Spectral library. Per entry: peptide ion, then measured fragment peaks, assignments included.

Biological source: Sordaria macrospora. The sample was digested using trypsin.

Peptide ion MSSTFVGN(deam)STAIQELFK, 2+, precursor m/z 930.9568
129.100	4
130.087	3 y1-NH3
136.076	2
138.055	6
146.064	2
147.113	5 y1
157.133	2
159.092	1
168.064	2
171.076	5 internal-ST-H2O
175.118	2
185.090	1
189.087	3 internal-ST
191.084	3 a2
196.462	8
204.086	7
212.106	1
213.088	1
219.079	14 b2
219.149	6 internal-FV-CO
221.128	5 internal-TF-CO
231.115	2 internal-TF-H2O
232.140	18
240.099	4 internal-QE-H2O
243.136	2 internal-EL
247.143	3 internal-FV
249.123	7 internal-TF
258.109	10 internal-QE
274.123	2
279.116	3
288.101	7 b3-H2O
294.181	6 y2
300.134	3
301.804	12
318.145	17 internal-STF-H2O
321.126	2
330.178	2
336.155	3 internal-STF
348.191	3 internal-TFV
361.146	3
366.146	6
371.139	9
371.191	4 internal-IQE
378.180	2
387.163	4
389.148	18 b4-H2O
395.193	2
405.174	17
407.264	6 y3
408.158	2
415.161	1
423.190	6 internal-SSTF
443.197	5
461.206	3
465.214	1
478.232	3
486.232	4
490.214	1
491.197	5
492.189	2
500.197	2
504.246	7
508.224	3
509.212	3
518.207	8
522.254	5
526.239	6
536.221	10 b5-H2O
536.310	15 y4
545.254	2
554.229	5 b5
590.270	3
617.292	2
635.288	2 b6-H2O
646.355	3 y5-H2O
647.343	5 y5-NH3
664.367	21 y5
777.451	5 y6
848.477	3 y7
849.497	3
877.421	2
883.411	3
913.445	9
915.443	2
916.448	6
949.537	12 y8
995.800	2
1035.507	2
1036.564	22 y9
1063.503	2
1151.595	24 y10
1190.576	4
1191.594	7 y11-NH3
1208.613	100 y11
1219.613	3
1307.676	36 y12
1454.751	4 y13
1455.764	22
1556.777	3
1885.307	3
Match confidence: almost certain